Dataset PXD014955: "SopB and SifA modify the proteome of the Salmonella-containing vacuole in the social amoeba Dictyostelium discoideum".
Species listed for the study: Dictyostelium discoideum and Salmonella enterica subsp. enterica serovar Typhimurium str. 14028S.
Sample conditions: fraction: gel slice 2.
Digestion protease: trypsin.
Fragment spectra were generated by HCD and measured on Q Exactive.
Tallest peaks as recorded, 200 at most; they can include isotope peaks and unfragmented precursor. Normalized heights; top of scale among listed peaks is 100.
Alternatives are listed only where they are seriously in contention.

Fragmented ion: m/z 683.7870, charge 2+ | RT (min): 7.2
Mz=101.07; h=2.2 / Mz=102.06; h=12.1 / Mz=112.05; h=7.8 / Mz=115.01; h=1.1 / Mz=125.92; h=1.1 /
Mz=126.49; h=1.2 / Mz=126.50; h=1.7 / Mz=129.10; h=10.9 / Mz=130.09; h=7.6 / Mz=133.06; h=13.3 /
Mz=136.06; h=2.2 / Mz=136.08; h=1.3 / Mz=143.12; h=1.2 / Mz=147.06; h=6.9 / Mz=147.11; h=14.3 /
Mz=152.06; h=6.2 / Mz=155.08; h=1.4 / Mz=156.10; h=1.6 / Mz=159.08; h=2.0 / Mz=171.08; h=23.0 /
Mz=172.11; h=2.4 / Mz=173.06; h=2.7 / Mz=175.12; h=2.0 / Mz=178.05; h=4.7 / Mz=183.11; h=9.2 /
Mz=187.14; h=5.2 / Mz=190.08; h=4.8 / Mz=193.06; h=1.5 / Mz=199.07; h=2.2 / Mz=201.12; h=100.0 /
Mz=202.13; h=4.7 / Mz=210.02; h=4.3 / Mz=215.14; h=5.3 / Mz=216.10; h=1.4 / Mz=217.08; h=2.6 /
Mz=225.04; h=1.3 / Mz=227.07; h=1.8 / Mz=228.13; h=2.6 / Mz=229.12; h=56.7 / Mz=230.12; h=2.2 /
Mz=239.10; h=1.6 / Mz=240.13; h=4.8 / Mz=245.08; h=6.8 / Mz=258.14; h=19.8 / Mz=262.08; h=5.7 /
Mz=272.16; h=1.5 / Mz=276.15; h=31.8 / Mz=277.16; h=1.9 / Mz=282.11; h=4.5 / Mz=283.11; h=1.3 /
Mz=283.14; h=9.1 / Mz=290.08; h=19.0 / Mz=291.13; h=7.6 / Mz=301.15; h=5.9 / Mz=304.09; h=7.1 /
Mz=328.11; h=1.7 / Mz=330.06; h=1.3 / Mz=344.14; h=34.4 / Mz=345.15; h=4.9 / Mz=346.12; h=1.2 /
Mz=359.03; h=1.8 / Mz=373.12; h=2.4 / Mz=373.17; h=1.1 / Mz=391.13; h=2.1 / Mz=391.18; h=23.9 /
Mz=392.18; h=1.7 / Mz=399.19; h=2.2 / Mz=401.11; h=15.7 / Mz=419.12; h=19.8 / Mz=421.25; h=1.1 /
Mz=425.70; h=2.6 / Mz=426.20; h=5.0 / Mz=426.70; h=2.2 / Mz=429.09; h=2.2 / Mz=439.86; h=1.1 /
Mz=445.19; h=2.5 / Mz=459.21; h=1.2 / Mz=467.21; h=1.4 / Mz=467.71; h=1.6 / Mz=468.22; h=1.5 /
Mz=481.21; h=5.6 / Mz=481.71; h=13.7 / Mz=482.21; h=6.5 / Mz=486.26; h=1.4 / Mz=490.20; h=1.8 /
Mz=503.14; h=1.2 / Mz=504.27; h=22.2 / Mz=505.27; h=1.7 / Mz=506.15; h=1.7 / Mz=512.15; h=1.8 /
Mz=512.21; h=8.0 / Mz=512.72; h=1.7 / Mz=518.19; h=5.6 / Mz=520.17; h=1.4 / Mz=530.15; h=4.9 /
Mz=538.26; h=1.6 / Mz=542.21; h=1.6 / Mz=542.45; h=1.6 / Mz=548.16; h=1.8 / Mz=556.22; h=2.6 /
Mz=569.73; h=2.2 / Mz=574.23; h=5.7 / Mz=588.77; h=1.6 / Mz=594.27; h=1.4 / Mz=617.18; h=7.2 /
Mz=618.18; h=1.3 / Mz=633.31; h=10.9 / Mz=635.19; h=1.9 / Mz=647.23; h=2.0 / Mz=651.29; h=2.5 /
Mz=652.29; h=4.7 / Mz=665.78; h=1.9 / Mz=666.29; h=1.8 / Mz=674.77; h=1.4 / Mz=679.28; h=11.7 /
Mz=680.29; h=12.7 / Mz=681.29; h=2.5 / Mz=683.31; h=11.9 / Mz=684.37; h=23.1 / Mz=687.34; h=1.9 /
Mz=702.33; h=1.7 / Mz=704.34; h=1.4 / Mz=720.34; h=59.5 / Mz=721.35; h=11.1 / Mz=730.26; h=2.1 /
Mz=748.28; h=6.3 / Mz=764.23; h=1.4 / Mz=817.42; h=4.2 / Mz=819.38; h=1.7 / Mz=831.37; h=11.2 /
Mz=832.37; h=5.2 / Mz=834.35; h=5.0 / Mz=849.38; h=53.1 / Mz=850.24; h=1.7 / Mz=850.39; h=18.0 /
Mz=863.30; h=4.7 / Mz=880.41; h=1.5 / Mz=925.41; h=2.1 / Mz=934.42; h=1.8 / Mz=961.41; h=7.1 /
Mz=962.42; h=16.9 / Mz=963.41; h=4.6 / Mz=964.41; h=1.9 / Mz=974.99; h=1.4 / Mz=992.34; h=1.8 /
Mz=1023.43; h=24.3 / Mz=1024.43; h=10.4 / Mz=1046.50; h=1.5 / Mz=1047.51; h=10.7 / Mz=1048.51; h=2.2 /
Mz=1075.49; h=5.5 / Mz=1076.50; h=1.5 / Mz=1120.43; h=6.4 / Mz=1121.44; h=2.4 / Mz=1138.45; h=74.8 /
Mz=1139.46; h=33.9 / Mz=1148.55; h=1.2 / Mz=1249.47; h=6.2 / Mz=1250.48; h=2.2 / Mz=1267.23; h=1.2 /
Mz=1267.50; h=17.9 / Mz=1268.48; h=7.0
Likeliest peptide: unassigned
Precursor neutral mass: 1365.559 Da